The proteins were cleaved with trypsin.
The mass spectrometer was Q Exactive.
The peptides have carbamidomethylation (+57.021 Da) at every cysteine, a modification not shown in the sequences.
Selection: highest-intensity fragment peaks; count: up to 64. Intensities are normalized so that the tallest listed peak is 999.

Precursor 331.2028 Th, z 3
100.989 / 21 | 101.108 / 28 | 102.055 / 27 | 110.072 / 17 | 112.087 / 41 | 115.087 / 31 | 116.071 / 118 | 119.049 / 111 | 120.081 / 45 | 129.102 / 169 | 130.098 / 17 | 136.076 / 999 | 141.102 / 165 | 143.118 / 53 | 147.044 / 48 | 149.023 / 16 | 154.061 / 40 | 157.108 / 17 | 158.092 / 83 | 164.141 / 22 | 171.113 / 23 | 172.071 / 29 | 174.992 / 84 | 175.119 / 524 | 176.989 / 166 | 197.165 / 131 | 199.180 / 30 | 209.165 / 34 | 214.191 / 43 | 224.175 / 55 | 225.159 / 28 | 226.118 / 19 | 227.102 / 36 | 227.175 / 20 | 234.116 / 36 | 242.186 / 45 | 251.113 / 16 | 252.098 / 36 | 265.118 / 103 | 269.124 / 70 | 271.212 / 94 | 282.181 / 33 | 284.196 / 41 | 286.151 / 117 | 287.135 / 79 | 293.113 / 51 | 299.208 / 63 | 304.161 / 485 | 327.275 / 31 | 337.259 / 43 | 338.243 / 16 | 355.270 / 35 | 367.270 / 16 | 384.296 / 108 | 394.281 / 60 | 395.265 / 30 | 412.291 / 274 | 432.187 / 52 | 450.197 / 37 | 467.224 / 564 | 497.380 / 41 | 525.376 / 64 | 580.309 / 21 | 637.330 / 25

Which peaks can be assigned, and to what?
175.119 → y1
304.161 → y2
467.224 → y3
234.116 → y3(2+)
580.309 → y4
637.330 → y5
242.186 → b2
355.270 → b3
412.291 → b4
525.376 → b5
157.108 → y1-H2O
158.092 → y1-NH3
286.151 → y2-H2O
287.135 → y2-NH3
450.197 → y3-NH3
224.175 → b2-H2O
225.159 → b2-NH3
337.259 → b3-H2O
338.243 → b3-NH3
394.281 → b4-H2O
395.265 → b4-NH3
101.108 → a1
214.191 → a2
327.275 → a3
384.296 → a4
497.380 → a5
143.118 → int IG-CO
171.113 → int IG
199.180 → int LI-CO
227.175 → int LI
265.118 → int YE-CO
284.196 → int LIG
293.113 → int YE
102.055 → Imm-E
112.087 → Imm-R-NH3
136.076 → Imm-Y

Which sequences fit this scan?
1. KLIGLYER, 99%

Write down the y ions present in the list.
y1, y2, y3, y4 and y5.

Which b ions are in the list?
b2, b3, b4 and b5.

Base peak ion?
The m/z 136.076 peak is Imm-Y, meaning the immonium ion of tyrosine.

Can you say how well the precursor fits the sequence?
With a calculated m/z of 331.2027, the error comes to +0.4 ppm.